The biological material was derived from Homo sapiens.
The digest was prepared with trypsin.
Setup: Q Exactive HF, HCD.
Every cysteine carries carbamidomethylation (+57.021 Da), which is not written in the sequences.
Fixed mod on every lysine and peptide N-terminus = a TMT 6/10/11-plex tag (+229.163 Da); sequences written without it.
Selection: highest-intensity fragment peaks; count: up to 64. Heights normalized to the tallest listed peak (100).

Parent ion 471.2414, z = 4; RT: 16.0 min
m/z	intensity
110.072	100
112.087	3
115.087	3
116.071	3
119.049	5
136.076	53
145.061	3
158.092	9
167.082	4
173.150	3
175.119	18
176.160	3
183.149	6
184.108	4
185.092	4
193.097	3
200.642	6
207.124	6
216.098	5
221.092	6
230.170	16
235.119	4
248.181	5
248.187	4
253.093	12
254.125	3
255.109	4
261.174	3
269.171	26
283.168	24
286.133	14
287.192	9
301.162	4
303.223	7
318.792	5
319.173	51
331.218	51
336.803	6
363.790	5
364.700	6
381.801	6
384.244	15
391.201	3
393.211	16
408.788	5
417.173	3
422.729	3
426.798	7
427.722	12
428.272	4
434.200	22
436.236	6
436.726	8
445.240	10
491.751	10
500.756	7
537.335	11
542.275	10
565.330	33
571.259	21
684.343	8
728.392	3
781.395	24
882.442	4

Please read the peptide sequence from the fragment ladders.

The precursor m/z of 471.2414 at charge 4+ translates to a neutral mass of 1880.936 Da.

y ions read from the C-terminal end; the starting point is water plus a proton (19.018):
y1 175.119: +156.101 = R
y3 319.173: +144.054 = a gap that fits G + S (order open)
y4 434.200: +115.027 = D
y5 571.259: +137.059 = H
y6 684.343: +113.084 = L/I
y7 781.395: +97.052 = P
y8 882.442: +101.047 = T
Step from the final y ion to the whole peptide (MH+): 999.50 = a gap, not read here

Stepping through the b ions from the N-terminus, beginning from a proton (1.007):
b1 331.218: +330.211 = T with the terminal +229.16
b2 428.272: +97.054 = P
b3 565.330: +137.058 = H
b4 728.392: +163.062 = Y

Across the two ladders, b 728.392 to the complement of y 882.442: 272.12 = a gap, not read here

Result: TPHY[gap 272.12]TPLHD[gap 144.054]R, incomplete where a mass is shown. L stands for leucine or isoleucine, which have the same mass.

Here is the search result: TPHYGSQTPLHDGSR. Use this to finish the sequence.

272.12: GSQ, 272.112 by calculation
144.054: GS, 144.053 by calculation
Calculated mass 1880.933 Da; observed 1880.936 Da.

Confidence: 99%
Ions assigned: 175.119 y1, 319.173 y3, 434.200 y4, 571.259 y5, 286.133 y5(2+), 684.343 y6, 781.395 y7, 391.201 y7(2+), 882.442 y8, 331.218 b1, 428.272 b2, 565.330 b3, 283.168 b3(2+), 728.392 b4, 364.700 b4(2+), 393.211 b5(2+), 436.726 b6(2+), 500.756 b7(2+), 158.092 y1-NH3, 301.162 y3-H2O, 417.173 y4-NH3, 427.722 b6-H2O(2+), 491.751 b7-H2O(2+), 542.275 b8-H2O(2+), 303.223 a1, 537.335 a3, 145.061 int. GS, 193.097 int. YG-CO, 207.124 int. PH-CO, 216.098 int. SQ, 221.092 int. YG, 235.119 int. PH, 253.093 int. HD, 110.072 imm H, 112.087 imm R-NH3, 136.076 imm Y, 230.170 cleaved tag